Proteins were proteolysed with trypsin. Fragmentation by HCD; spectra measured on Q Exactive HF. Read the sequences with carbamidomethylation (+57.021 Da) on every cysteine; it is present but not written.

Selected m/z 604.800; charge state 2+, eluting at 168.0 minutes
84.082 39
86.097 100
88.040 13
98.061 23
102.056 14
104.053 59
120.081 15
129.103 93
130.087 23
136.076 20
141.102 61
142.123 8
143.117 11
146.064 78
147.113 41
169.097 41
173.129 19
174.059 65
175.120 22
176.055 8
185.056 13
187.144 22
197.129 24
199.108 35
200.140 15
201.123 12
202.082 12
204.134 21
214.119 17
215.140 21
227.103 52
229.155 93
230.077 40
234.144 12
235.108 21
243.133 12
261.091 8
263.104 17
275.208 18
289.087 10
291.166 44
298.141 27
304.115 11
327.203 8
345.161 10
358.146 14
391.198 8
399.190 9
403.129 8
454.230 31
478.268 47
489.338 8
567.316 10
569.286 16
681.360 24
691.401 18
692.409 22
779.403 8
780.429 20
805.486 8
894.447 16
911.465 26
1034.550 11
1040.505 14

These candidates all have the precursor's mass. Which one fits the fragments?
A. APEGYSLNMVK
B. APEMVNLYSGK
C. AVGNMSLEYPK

Option: B; peptide: APEMVNLYSGK. b and y ions with a match: 6 for A, 12 for B and 2 for C.

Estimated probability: 0.99
Ions assigned:
84.082 imm. K-NH3
86.097 imm. L/I
102.056 imm. E
104.053 imm. M
129.103 y1-H2O
130.087 y1-NH3
136.076 imm. Y
141.102 a2
147.113 y1
169.097 b2
204.134 y2
291.166 y3
298.141 b3
327.203 int. VNL
345.161 int. MVN
358.146 int. PEM
391.198 int. NLY
454.230 y4
567.316 y5
569.286 y10 2+
681.360 y6
780.429 y7
894.447 y8-NH3
911.465 y8
1040.505 y9